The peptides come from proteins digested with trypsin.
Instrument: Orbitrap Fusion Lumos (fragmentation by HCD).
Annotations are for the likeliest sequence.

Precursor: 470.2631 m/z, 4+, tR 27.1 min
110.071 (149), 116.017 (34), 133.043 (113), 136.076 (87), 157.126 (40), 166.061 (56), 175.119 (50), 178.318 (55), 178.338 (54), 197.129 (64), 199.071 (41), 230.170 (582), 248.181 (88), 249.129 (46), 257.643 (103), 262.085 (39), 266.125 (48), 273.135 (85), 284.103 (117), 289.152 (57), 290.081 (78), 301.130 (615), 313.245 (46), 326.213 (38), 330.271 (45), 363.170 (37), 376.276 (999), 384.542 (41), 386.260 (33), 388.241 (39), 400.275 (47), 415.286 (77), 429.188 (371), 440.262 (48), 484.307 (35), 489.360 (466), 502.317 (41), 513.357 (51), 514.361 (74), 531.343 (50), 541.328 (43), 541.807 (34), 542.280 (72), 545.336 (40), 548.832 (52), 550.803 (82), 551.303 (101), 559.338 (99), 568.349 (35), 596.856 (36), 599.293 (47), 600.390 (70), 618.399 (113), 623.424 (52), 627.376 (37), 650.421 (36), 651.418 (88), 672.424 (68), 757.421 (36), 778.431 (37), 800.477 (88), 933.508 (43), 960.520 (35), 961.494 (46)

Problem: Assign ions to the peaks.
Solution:
mz,ion
376.276,y1
489.360,y2
618.399,y3
778.431,y4
568.349,y5²⁺
596.856,y6²⁺
301.130,b2
429.188,b3
599.293,b5
550.803,b8²⁺
600.390,y3-H2O
559.338,y5-H2O²⁺
363.170,b7-H2O²⁺
541.807,b8-H2O²⁺
273.135,a2
262.085,C[Carbamidomethyl]E-CO internal
266.125,HQ internal
290.081,C[Carbamidomethyl]E internal
415.286,GK[TMT6plex] internal
484.307,SGK[TMT6plex]-H2O internal
502.317,SGK[TMT6plex] internal
110.071,immonium H
133.043,immonium C(cam)
136.076,immonium Y
230.170,whole tag
551.303,b8²⁺ iso1

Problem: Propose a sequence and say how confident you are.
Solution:
* YHQIGSGK[TMT6plex]C[Carbamidomethyl]EIK[TMT6plex]	0.99

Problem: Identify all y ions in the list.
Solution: y1, y2, y3, y4, y5 and y6.